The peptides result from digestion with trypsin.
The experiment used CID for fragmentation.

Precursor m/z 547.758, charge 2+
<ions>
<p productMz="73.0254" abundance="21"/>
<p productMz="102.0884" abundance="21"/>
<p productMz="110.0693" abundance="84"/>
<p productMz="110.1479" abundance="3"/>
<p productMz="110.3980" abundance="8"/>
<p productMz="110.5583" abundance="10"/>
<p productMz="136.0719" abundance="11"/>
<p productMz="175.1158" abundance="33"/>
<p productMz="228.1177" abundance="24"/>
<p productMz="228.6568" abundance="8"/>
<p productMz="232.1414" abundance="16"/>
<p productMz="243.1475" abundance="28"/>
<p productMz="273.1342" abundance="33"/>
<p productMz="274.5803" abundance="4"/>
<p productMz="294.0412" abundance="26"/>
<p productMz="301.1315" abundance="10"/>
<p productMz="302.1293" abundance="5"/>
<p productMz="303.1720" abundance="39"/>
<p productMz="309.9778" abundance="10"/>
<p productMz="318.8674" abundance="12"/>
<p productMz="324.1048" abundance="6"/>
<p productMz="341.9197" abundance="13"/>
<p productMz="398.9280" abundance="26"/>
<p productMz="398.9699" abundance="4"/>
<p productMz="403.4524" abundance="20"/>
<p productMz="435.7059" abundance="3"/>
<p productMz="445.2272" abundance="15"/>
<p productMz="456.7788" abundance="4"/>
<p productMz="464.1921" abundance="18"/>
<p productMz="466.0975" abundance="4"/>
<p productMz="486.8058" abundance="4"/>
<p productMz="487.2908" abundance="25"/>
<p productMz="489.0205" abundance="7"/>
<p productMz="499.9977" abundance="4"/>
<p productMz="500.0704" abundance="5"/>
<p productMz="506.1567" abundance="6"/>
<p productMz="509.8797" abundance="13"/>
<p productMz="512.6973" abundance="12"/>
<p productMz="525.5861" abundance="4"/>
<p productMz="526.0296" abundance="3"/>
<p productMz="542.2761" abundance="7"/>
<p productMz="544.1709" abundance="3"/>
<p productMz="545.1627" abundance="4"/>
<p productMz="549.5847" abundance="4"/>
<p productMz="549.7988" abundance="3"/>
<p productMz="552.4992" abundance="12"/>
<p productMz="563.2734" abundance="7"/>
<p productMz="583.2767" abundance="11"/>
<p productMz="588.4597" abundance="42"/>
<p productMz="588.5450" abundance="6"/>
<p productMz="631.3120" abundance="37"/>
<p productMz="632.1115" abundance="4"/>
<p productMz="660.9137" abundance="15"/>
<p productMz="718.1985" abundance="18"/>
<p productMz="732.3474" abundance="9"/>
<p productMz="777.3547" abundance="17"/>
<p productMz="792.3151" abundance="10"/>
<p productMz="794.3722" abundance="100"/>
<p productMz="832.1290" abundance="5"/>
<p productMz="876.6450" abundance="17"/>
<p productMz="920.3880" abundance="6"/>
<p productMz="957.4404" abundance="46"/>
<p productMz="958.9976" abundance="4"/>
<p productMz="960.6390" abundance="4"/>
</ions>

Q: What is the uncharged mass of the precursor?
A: M = (m/z − 1.00728) × 2 = 1093.501 Da.

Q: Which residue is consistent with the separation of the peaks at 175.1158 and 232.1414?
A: A difference of 57.0256 is observed; it matches glycine (G), residue mass 57.0215.

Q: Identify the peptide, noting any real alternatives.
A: {"HYYVNDAGR": "99%"}

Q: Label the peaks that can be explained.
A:
- y1, 175.1158
- y2, 232.1414
- y3, 303.1720
- y6, 631.3120
- y7, 794.3722
- y8, 957.4404
- b2, 301.1315
- b3, 464.1921
- b8, 920.3880
- y7-NH3, 777.3547
- a2, 273.1342
- Imm-H, 110.0693

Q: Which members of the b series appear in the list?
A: b2, b3 and b8.

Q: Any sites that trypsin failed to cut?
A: It has none.

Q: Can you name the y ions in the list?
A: y1, y2, y3, y6, y7 and y8.

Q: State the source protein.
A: Arginine--tRNA ligase (argS, I3R1D8), residues 158 to 166.